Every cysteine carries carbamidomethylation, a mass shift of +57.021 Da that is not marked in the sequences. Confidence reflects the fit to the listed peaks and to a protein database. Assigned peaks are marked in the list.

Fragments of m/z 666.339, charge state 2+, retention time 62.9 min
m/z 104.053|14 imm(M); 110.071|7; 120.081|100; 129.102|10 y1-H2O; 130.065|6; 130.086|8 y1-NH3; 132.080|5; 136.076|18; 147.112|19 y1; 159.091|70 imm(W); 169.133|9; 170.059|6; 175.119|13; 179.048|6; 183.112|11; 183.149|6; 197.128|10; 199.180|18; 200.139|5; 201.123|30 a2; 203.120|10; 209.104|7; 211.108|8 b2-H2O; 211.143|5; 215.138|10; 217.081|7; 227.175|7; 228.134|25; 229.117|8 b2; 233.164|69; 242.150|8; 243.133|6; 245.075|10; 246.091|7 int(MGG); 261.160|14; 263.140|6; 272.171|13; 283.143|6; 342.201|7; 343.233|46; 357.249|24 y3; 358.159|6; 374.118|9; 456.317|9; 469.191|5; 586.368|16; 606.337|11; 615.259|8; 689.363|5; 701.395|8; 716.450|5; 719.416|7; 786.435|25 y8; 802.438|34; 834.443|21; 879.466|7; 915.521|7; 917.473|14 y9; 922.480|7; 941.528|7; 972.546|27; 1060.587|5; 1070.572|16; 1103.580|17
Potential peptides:
- DIWMGGVSEPLK - medium
Measured neutral mass: 1330.663 Da

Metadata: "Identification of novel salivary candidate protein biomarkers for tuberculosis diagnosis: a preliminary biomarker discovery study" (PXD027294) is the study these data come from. Species of origin: Homo sapiens. The sample: material: saliva. Cleavage enzyme: trypsin. How were the spectra acquired? On Q Exactive, using HCD.